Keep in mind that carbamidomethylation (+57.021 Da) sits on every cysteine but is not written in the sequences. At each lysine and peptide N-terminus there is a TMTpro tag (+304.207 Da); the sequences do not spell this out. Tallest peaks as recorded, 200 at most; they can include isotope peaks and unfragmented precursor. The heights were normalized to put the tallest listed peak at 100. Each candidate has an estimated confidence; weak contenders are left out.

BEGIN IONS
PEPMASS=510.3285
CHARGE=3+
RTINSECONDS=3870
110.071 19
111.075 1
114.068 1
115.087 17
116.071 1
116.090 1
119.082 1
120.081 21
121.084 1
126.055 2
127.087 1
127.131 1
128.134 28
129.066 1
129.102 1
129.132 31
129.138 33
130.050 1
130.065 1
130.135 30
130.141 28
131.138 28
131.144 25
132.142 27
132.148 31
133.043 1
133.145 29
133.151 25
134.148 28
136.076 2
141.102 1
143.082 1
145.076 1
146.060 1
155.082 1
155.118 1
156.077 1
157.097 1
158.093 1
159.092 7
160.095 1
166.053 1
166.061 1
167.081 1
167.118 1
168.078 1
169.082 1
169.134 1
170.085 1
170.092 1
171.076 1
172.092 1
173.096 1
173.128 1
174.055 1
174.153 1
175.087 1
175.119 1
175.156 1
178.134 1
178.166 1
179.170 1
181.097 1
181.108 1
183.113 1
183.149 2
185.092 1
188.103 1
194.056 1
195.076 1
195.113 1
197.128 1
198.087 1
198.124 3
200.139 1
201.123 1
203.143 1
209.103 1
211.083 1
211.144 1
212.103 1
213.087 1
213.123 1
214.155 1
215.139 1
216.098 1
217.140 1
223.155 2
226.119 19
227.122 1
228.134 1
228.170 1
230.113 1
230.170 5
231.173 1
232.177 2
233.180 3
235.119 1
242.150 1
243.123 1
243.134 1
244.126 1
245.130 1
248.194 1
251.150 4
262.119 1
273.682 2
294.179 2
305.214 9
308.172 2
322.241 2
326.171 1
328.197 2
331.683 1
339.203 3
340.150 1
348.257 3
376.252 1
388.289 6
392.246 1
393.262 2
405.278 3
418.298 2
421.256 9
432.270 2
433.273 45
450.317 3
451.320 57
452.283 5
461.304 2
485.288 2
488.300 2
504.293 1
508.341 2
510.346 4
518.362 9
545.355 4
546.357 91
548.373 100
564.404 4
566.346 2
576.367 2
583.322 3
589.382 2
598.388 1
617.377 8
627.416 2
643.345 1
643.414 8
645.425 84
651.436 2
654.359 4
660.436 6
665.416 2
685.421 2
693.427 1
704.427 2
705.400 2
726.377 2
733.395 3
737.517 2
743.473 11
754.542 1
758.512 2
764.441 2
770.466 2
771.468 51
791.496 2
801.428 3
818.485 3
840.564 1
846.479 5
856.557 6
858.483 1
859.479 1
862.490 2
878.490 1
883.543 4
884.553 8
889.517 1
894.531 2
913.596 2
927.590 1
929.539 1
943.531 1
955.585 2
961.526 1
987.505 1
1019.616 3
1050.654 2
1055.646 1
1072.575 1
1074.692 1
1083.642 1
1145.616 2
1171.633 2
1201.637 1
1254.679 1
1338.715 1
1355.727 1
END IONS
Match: QLPQLPPK
Confidence in the match: very high
Could also be: none close
Chemical formula: C59[13C]14H123N13[15N]4O17
Calculated mass: 1527.9634 Da
Precursor error: +0.2 ppm
Intensity explained: 74%
Backbone bonds with an ion: 7 of 7
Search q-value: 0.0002
Peak annotations: 451.320 -> y1, 548.373 -> y2, 645.425 -> y3, 758.512 -> y4, 433.273 -> b1, 546.357 -> b2, 643.414 -> b3, 771.468 -> b4, 884.553 -> b5, 627.416 -> y3-H2O, 405.278 -> a1, 518.362 -> a2, 743.473 -> a4, 856.557 -> a5, 167.118 -> PP-CO internal, 183.149 -> LP-CO internal, 195.113 -> PP internal, 198.124 -> PQ-CO internal, 211.144 -> LP internal, 214.155 -> QL-CO internal, 226.119 -> PQ internal, 242.150 -> QL internal, 339.203 -> LPQ internal, 305.214 -> whole tag, 127.131 -> reporter ion, 128.134 -> reporter ion, 129.132 -> reporter ion, 129.138 -> reporter ion, 130.135 -> reporter ion, 130.141 -> reporter ion, 131.138 -> reporter ion, 131.144 -> reporter ion, 132.142 -> reporter ion, 132.148 -> reporter ion, 133.145 -> reporter ion, 133.151 -> reporter ion, 134.148 -> reporter ion, 227.122 -> PQ internal isotope

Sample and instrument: The sample is from Rattus norvegicus. Experimental condition: material: hippocampus; time: aged (70 weeks old at start); tmt mix: ethanol gavage and water gavage rats; fraction: 14. Proteins were subjected to digestion with trypsin. MS/MS acquired on Q Exactive HF.